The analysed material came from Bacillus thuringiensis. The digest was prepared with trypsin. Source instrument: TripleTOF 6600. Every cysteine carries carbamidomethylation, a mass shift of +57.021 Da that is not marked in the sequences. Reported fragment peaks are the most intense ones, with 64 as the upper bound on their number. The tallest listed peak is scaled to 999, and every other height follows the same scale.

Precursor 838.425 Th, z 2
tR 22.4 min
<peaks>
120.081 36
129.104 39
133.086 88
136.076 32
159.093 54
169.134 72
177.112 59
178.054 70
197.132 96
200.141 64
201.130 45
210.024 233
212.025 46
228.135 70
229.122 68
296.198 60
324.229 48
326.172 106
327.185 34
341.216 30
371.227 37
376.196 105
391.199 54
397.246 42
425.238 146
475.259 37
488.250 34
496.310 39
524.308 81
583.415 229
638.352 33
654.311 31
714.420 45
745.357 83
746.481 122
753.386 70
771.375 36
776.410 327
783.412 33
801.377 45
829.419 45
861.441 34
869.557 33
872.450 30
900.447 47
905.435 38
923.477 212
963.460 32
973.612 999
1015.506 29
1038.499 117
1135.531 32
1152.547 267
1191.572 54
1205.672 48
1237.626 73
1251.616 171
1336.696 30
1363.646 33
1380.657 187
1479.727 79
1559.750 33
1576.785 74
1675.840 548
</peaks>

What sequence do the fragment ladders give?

Precursor at m/z 838.425 and 2+, hence neutral mass 1674.835 Da.

In the y series, reading runs from the C-terminus and begins at water plus a proton (19.018):
y? 376.196: +357.178 = a gap (residues unknown)
y? 475.259: +99.063 = V
y? 776.410: +301.151 = a gap (residues unknown)
y? 923.477: +147.067 = F
y? 1038.499: +115.022 = D
y? 1152.547: +114.048 = N
y? 1251.616: +99.069 = V
y? 1380.657: +129.041 = E
y? 1479.727: +99.070 = V
y? 1576.785: +97.058 = P
From: last y ion; to: whole peptide (MH+); difference: 99.06 = V

In the b series, reading runs from the N-terminus and begins at a proton (1.007):
b2 197.132: +196.125 = perhaps P + V (order unknown)
b3 296.198: +99.066 = V
b4 425.238: +129.040 = E
b5 524.308: +99.070 = V
b6 638.352: +114.044 = N
b7 753.386: +115.034 = D
b8 900.447: +147.061 = F

Together the steps give VPVEVNDF(301.151 Da)V(357.178 Da), with each open stretch written as its mass.

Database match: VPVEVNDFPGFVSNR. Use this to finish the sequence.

The gap of 301.151 is PGF, calculated 301.143.
The gap of 357.178 is SNR, calculated 357.176.
Calculated mass 1674.837 Da; observed 1674.835 Da.

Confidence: 0.99
Peak annotations: 376.20 = y3; 475.26 = y4; 776.41 = y7; 923.48 = y8; 1038.50 = y9; 1152.55 = y10; 1251.62 = y11; 1380.66 = y12; 1479.73 = y13; 1576.79 = y14; 197.13 = b2; 296.20 = b3; 425.24 = b4; 524.31 = b5; 638.35 = b6; 753.39 = b7; 900.45 = b8; 1135.53 = y10-NH3; 1363.65 = y12-NH3; 1559.75 = y14-NH3; 169.13 = a2; 397.25 = a4; 872.45 = a8; 829.42 = precursor-H2O 2+; 1675.84 = precursor; 326.17 = internal PVE; 391.20 = internal GFVS; 488.25 = internal PGFVS; 654.31 = internal PVEVND; 120.08 = imm(F)